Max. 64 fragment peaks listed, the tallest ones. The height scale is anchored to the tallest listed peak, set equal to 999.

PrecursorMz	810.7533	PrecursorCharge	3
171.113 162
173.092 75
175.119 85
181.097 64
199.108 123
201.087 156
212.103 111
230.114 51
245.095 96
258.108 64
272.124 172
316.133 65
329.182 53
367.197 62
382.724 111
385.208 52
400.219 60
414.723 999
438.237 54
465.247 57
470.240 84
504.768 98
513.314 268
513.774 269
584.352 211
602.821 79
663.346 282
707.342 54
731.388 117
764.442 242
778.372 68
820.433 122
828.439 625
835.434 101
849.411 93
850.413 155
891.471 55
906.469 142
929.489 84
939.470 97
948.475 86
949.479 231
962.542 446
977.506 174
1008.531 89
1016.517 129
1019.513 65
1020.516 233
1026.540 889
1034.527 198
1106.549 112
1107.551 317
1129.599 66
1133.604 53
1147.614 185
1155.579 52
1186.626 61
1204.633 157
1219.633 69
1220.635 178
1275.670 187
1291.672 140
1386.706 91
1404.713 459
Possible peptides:
- EAALAELHAAGLGAEPTPM[Oxidation]APAGIR [99%]
PTMs: oxidation on M19 | Chemical formula: C105H172N30O34S | Error: +0.3 ppm | Intensity explained: 74% | Bond coverage: 17 of 24 | From protein: RsmB/NOP family class I SAM-dependent RNA methyltransferase (sun1, Q0K7A5) | Order taken from the database: E1-A2, A5-H8, P21-I24
Assigned peaks: 175.12 (y1), 513.31 (y5), 584.35 (y6), 731.39 (y7), 828.44 (y8), 414.72 (y8²⁺), 929.49 (y9), 465.25 (y9²⁺), 1026.54 (y10), 513.77 (y10²⁺), 1155.58 (y11), 201.09 (b2), 272.12 (b3), 385.21 (b4), 835.43 (b8), 906.47 (b9), 977.51 (b10), 1034.53 (b11), 1147.61 (b12), 1204.63 (b13), 602.82 (b13²⁺), 1275.67 (b14), 1404.71 (b15), 764.44 (y8-CH4SO), 382.72 (y8-CH4SO²⁺), 962.54 (y10-CH4SO), 1008.53 (y10-H2O), 504.77 (y10-H2O²⁺), 367.20 (b4-H2O), 438.24 (b5-H2O), 1016.52 (b11-H2O), 1129.60 (b12-H2O), 1186.63 (b13-H2O), 1386.71 (b15-H2O), 173.09 (a2), 171.11 (internal-GL), 181.10 (internal-PT-H2O), 199.11 (internal-PT), 245.10 (internal-PM[Oxidation]), 258.11 (internal-GAE), 316.13 (internal-PM[Oxidation]A)

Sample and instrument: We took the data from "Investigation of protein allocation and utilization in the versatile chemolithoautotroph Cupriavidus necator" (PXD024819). Source organism: Cupriavidus necator H16. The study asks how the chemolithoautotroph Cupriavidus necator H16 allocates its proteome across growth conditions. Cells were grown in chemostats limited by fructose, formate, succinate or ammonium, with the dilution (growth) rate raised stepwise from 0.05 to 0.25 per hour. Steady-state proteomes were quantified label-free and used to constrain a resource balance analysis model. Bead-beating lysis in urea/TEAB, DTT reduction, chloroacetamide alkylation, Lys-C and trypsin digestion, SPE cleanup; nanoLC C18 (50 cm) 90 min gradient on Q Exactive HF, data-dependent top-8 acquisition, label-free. Sample details: strain: H16 (DSM 428); genome: GCA_000009285.2; material: whole cells; setting: chemostat steady state; medium: minimal medium, ammonium limitation (fructose carbon source); dilution rate: 0.25 per hour. Proteins were proteolysed with trypsin. Instrument: Q Exactive HF; fragmentation: HCD.